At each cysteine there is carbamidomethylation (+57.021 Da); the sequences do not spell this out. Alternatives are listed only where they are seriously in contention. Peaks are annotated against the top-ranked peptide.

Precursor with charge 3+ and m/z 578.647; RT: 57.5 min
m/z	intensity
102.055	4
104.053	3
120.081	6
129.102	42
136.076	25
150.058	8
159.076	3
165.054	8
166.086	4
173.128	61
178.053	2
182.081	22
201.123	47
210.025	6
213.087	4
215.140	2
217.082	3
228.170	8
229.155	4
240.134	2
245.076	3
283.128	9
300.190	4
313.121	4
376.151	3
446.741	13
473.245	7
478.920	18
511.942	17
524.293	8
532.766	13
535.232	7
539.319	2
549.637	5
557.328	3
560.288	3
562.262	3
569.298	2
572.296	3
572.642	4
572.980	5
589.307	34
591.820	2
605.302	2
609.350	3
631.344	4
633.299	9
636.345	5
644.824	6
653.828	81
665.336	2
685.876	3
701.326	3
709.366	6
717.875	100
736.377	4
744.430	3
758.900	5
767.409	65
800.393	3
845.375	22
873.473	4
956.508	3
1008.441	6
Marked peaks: 102.06 = Imm-E, 136.08 = Imm-Y, 173.13 = a(2), 182.08 = y(1), 201.12 = b(2), 228.17 = internal VK, 300.19 = b(3), 446.74 = y(8)^2, 478.92 = y(13)^3, 511.94 = y(14)^3, 532.77 = y(10)^2, 539.32 = b(5)-H2O, 549.64 = y(15)^3, 557.33 = b(5), 572.64 = p-H2O^3, 572.98 = p-H2O^3 13C, 589.31 = y(11)^2, 644.82 = y(12)-H2O^2, 653.83 = y(12)^2, 665.34 = y(6), 709.37 = y(13)-NH3^2, 717.88 = y(13)^2, 736.38 = y(7), 758.90 = y(14)-NH3^2, 767.41 = y(14)^2
Proposed peptide: SLVKELGDRAAQGRAY
Assignment confidence: 0.99
Also possible: none found
Chemical formula: C74H124N24O24
Calculated monoisotopic mass: 1732.9220 Da
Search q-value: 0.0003
Protein match: G-protein-signaling modulator 1 (GPSM1, Q86YR5)
Protein's organism: Homo sapiens
Neutral mass: 1732.919 Da

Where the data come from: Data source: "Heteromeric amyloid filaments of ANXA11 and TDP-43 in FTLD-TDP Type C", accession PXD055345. Taxon: Homo sapiens. Sample details: material: prefrontal cortex, sarkosyl-insoluble filament extract; clinical group: FTLD-TDP type C; extract: sarkosyl-insoluble, chymotrypsin digest; fraction: 1. Enzymatic digestion was performed using chymotrypsin. Mass spectrometer Q Exactive Plus, fragmentation HCD.